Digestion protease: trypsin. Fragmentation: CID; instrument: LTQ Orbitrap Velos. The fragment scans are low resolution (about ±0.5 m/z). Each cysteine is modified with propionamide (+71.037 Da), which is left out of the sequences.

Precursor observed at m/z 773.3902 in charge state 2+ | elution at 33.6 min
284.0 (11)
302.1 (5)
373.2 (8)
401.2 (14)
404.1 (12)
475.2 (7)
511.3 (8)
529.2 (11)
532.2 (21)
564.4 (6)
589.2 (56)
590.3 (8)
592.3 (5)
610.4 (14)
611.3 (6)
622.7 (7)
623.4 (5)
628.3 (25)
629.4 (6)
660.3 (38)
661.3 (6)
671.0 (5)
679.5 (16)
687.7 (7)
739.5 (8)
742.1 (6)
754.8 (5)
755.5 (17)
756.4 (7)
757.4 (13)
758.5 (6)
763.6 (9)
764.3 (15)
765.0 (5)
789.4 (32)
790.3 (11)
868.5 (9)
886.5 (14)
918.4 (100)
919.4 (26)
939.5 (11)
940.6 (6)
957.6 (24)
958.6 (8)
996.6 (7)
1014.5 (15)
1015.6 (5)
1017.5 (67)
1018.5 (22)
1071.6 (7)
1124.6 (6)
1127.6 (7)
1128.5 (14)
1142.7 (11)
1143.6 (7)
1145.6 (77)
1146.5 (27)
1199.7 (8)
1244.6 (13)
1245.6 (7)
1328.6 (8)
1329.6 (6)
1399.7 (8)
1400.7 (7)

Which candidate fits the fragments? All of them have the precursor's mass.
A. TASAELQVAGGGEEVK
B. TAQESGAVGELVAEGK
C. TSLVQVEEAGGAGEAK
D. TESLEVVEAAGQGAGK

(C)
Matched b and y ions by option: 3 for A, 6 for B, 25 for C and 3 for D.

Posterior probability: 99%
Assigned peaks: [(404.1, "y4"), (475.2, "y5"), (532.2, "y6"), (589.2, "y7"), (660.3, "y8"), (789.4, "y9"), (918.4, "y10"), (1017.5, "y11"), (1145.6, "y12"), (1244.6, "y13"), (622.7, "y13 2+"), (679.5, "y14 2+"), (302.1, "b3"), (401.2, "b4"), (529.2, "b5"), (628.3, "b6"), (757.4, "b7"), (886.5, "b8"), (957.6, "b9"), (1014.5, "b10"), (1071.6, "b11"), (1142.7, "b12"), (1199.7, "b13"), (1328.6, "b14"), (1399.7, "b15"), (1127.6, "y12-H2O"), (1128.5, "y12-NH3"), (284.0, "b3-H2O"), (511.3, "b5-H2O"), (610.4, "b6-H2O"), (739.5, "b7-H2O"), (868.5, "b8-H2O"), (939.5, "b9-H2O"), (996.6, "b10-H2O"), (1124.6, "b12-H2O"), (373.2, "a4"), (764.3, "precursor-H2O 2+"), (590.3, "y7 isotope"), (629.4, "b6 isotope"), (661.3, "y8 isotope"), (758.5, "b7 isotope"), (790.3, "y9 isotope"), (919.4, "y10 isotope"), (958.6, "b9 isotope"), (1015.6, "b10 isotope"), (1018.5, "y11 isotope"), (1143.6, "b12 isotope"), (1146.5, "y12 isotope"), (1245.6, "y13 isotope"), (1329.6, "b14 isotope"), (1400.7, "b15 isotope")]